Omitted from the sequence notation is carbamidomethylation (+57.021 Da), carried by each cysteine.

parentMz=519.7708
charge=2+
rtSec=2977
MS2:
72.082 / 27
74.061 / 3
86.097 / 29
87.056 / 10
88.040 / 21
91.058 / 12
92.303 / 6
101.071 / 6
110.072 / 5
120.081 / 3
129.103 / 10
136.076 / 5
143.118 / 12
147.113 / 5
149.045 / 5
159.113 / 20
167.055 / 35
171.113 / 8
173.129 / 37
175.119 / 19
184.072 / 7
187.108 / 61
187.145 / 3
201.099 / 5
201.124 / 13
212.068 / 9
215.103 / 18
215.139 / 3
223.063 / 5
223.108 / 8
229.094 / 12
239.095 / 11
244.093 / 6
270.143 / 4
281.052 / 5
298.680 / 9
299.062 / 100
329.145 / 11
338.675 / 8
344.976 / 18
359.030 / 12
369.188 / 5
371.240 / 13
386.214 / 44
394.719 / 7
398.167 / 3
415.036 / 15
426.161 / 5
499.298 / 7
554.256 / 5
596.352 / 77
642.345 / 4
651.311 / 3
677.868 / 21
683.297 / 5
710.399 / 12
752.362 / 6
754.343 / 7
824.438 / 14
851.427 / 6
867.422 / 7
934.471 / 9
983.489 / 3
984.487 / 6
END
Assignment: DVNNPLPNR
Certainty: 99%
Theoretical neutral mass: 1037.5254 Da
Mass error: +1.6 ppm
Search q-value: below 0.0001
Species: Mus musculus
Neutral mass: 1037.527 Da
Order not fixed by the main ion series: D1-V2, P7-N8
Assigned peaks:
ion	m/z
y1	175.119
y3	386.214
y4	499.298
y5	596.352
y5²⁺	298.680
y6	710.399
y7	824.438
b2	215.103
b3	329.145
y3-NH3	369.188
b4-NH3	426.161
a1	88.040
a2	187.108
int. NN-CO	201.099
int. NN	229.094
imm V	72.082
imm L/I	86.097
imm N	87.056

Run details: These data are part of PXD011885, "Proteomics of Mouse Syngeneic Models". Sample organism: Mus musculus. Ten commonly used mouse syngeneic tumor models were characterised by proteomics, alongside genomics and transcriptomics, to compare them with human tumors for immuno-oncology model selection. Cells grown in vitro and tumors grown in immunocompetent strain-matched mice were split into membrane-enriched and soluble fractions. These runs are membrane fractions, one per model. Recorded for this sample: strain: EMT6; tumor type: breast cancer; extract: membrane-enriched fraction. Proteolysis was carried out with trypsin. Fragmentation: HCD; instrument: Q Exactive.